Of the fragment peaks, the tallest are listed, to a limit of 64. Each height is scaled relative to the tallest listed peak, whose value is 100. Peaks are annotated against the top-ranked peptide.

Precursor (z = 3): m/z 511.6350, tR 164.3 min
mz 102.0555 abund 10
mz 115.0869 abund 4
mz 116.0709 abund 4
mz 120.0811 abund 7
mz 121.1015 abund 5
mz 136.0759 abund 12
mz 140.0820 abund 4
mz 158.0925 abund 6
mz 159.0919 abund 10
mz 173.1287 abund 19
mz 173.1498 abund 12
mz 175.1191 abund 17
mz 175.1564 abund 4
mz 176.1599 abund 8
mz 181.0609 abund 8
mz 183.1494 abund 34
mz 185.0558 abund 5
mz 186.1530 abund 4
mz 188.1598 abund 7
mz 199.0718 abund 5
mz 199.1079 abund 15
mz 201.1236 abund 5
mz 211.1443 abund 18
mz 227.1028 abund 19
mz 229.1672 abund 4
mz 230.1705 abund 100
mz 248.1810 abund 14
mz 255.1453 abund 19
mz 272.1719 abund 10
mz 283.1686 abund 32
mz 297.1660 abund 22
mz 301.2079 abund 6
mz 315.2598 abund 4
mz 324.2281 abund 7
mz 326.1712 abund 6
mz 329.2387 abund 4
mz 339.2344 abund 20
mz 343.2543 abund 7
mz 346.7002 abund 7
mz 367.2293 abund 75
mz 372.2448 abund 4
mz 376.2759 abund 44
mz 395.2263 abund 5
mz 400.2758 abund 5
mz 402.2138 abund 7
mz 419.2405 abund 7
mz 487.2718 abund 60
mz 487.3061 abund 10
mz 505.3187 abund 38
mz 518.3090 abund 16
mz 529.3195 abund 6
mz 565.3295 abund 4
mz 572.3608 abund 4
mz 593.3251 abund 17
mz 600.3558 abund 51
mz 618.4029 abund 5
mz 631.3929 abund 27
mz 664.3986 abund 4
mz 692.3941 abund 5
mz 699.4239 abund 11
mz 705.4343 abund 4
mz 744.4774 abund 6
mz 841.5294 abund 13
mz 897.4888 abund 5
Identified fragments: 102.06: imm(E) | 230.17: whole tag | 301.21: b(1) | 372.24: b(2) | 376.28: y(1) | 487.27: b(3) | 487.31: y(2)-H2O | 505.32: y(2) | 572.36: a(4) | 600.36: b(4) | 618.40: y(3) | 699.42: b(5) | 705.43: y(4) | 897.49: b(7)-H2O
ID: [TMT6plex]-AADLVESLEK[TMT6plex] (prob. 0.99)
Theoretical neutral mass: 1531.8863 Da
Bonds covered: 9 of 9
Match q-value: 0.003
Measured neutral mass: 1531.883 Da
Looks chimeric with: [TMT6plex]-HPEVPLLVFPR, 3+, precursor 511.65. Ions: 175.12: y(1) | 272.17: y(2) | 419.24: y(3) | 518.31: y(4) | 593.33: b(3) | 631.39: y(5) | 692.39: b(4) | 744.48: y(6) | 841.53: y(7)

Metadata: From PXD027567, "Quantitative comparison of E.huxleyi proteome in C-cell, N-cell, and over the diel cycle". Sample source (organism): Emiliania huxleyi. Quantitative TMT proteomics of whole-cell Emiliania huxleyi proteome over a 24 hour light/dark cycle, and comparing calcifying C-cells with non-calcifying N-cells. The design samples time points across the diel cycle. The digest was prepared with trypsin. The fragmentation method was HCD, and the measurements were made on Q Exactive HF.